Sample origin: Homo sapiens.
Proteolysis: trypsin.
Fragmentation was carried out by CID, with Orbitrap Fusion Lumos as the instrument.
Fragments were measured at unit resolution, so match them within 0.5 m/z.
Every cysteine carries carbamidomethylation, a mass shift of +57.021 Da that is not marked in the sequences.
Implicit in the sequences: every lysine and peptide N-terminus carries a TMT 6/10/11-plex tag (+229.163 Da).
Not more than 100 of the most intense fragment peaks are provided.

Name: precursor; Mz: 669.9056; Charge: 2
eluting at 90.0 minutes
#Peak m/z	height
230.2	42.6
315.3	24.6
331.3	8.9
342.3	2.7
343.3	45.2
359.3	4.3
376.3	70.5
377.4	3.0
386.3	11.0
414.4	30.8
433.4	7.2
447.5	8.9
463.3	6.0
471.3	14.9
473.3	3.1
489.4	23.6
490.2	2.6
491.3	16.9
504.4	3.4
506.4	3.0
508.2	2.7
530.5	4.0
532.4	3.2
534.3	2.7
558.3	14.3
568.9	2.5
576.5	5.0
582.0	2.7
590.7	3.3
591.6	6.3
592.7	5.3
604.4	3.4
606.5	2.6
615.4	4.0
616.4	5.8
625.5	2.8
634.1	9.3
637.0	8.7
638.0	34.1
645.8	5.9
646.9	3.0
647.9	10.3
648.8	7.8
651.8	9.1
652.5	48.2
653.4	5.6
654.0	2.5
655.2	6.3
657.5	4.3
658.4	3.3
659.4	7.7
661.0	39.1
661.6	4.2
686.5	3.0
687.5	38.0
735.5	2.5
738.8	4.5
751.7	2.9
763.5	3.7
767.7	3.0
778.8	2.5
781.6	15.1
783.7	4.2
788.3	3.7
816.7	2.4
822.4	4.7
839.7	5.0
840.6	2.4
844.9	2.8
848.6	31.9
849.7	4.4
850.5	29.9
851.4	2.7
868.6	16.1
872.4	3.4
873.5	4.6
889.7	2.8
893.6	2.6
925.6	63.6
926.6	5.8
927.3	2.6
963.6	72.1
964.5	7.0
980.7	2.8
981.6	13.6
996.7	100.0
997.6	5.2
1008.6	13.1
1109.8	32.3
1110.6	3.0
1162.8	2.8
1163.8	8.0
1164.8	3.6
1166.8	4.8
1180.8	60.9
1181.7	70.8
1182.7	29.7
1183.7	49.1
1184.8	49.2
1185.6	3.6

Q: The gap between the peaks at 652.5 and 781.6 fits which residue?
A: gap=129.1; residue=glutamate (E); residue mass=129.0

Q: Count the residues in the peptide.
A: Residues: 7.

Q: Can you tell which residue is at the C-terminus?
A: K, that is, lysine.

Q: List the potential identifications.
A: QLSEYLK
ID confidence: firm, 98%

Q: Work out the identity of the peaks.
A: y1-NH3 = 359.3, y1 = 376.3, y1 isotope = 377.4, b2 = 471.3, y2 = 489.4, y2 isotope = 490.2, y6^2 = 491.3, a3 = 530.5, b3 = 558.3, y3 = 652.5, y3 isotope = 653.4, p-H2O^2 = 661.0, b4 = 687.5, y4-H2O = 763.5, y4 = 781.6, b5 = 850.5, b5 isotope = 851.4, y5 = 868.6, b6 = 963.6, b6 isotope = 964.5, y6 = 981.6

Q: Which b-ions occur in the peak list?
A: b2, b3, b4, b5 and b6.

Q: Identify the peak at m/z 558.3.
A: m/z 558.3: b3, the first 3 residues (QLS), charge 1+.